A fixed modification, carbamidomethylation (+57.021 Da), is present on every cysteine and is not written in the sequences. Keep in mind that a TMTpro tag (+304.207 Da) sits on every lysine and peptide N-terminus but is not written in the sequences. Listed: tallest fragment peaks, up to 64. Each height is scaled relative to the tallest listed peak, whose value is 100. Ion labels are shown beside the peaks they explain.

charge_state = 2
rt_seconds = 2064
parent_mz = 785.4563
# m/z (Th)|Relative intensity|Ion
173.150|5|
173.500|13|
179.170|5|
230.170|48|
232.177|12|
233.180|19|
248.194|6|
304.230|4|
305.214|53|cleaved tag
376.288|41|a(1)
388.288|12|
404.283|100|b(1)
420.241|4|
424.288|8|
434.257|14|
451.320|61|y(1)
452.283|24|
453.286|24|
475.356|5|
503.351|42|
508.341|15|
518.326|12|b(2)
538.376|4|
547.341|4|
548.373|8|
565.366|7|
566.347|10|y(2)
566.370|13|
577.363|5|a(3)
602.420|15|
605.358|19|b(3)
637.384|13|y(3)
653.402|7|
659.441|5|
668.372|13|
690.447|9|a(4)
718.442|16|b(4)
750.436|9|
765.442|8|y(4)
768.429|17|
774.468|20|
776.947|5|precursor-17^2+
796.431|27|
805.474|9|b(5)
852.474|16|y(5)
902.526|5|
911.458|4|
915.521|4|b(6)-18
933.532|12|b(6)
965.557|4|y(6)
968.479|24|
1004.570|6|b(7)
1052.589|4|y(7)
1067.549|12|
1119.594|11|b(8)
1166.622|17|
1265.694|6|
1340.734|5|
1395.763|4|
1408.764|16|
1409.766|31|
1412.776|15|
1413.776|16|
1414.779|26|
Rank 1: VNSLSQADK
ID confidence: 0.99
Alternatives: none found
Mods: only the fixed ones; Formula: C55[13C]14H118N14[15N]4O22; Calculated monoisotopic mass: 1568.9019 Da; Matched intensity: 42%; From protein: Presequence protease, mitochondrial (Pitrm1, A0A0G2K6D5); Protein positions: 525-533; Precursor neutral mass: 1568.898 Da; Order not shown by the fragments: none

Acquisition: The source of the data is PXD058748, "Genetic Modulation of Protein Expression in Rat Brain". Sampled organism(s): Rattus norvegicus. Sample details: material: whole brain. The digestion used trypsin. Instrument used: Orbitrap Fusion. Fragmentation used: HCD.